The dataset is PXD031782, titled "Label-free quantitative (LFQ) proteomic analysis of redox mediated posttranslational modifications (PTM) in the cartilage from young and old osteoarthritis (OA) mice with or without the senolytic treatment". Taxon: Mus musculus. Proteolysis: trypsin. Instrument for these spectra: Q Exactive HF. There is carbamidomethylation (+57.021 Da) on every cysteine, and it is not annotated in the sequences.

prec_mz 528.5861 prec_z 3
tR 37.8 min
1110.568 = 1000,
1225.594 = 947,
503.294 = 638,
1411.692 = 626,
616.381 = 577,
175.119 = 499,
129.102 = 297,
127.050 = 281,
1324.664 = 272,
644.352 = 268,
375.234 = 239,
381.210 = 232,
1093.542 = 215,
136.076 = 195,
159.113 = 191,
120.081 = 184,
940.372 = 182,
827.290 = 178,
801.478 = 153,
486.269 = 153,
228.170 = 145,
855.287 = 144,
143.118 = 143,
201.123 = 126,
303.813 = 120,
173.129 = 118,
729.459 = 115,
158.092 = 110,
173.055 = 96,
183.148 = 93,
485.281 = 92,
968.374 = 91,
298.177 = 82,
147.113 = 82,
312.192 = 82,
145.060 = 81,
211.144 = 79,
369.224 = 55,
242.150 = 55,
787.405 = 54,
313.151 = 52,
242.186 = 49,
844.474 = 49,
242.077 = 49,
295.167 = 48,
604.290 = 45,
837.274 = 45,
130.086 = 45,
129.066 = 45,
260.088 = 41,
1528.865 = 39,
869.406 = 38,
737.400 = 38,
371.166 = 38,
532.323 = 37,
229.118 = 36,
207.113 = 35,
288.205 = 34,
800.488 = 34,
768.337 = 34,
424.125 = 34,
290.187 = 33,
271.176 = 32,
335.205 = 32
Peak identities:
175.119 y1 +R
288.205 y2 +I
375.234 y3 +S
503.294 y4 +Q
616.381 y5 +I
729.459 y6 +L
800.488 y7 +A
1225.594 y10 +D[Cation:Na]QC
1324.664 y11 +V
1411.692 y12 +S
173.055 b2 +GD
260.088 b3 +S
855.287 b8
968.374 b9 +L
158.092 y1-NH3
271.176 y2-NH3
485.281 y4-H2O
486.269 y4-NH3
604.290 y10-H2O 2+
242.077 b3-H2O
837.274 b8-H2O
145.060 a2
827.290 a8
173.129 int. SI-CO
201.123 int. SI
242.150 int. IQ
Candidates:
1. GDSVDQCALIQSIR, carrying a sodium ion in place of a proton (+21.982 Da) at an undetermined site, probability 0.90
From protein: Collagen alpha-3(VI) chain (Col6a3, E9PWQ3)
Taxon: Mus musculus